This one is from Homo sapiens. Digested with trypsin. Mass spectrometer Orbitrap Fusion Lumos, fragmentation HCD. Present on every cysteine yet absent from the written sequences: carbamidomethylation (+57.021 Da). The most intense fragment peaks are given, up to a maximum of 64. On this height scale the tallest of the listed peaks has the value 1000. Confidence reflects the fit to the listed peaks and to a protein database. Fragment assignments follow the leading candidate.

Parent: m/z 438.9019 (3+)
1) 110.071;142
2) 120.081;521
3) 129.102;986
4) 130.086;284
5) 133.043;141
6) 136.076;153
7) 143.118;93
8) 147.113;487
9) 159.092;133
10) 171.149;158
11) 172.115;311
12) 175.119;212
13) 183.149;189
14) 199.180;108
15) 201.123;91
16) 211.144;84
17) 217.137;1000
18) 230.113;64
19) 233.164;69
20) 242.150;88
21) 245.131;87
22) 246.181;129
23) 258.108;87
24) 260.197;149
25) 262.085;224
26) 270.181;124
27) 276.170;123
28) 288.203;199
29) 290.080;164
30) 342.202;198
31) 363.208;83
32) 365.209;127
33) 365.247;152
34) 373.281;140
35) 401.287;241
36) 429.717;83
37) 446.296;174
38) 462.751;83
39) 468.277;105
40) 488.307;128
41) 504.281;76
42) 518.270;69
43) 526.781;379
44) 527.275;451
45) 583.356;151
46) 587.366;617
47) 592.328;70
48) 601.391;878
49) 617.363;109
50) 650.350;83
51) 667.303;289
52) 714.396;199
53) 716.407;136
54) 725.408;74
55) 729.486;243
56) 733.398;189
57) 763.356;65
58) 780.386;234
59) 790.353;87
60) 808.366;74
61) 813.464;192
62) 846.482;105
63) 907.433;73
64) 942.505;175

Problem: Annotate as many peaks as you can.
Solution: 147.11: y1, 246.18: y2, 446.30: y4, 583.36: y5, 714.40: y6, 813.46: y7, 942.51: y8, 592.33: y10²⁺, 245.13: b2, 129.10: y1-H2O, 130.09: y1-NH3, 462.75: y8-H2O²⁺, 526.78: y9-H2O²⁺, 527.28: y9-NH3²⁺, 217.14: a2, 110.07: immonium H

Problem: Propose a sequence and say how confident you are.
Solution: MIQEVMHSLVK
P(correct): 99%

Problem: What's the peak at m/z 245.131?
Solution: m/z 245.131 is identified as b2, representing the first 2 residues (MI), charge 1+.

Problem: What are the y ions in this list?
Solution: y1, y2, y4, y5, y6, y7, y8 and y10.

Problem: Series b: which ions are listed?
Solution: b2.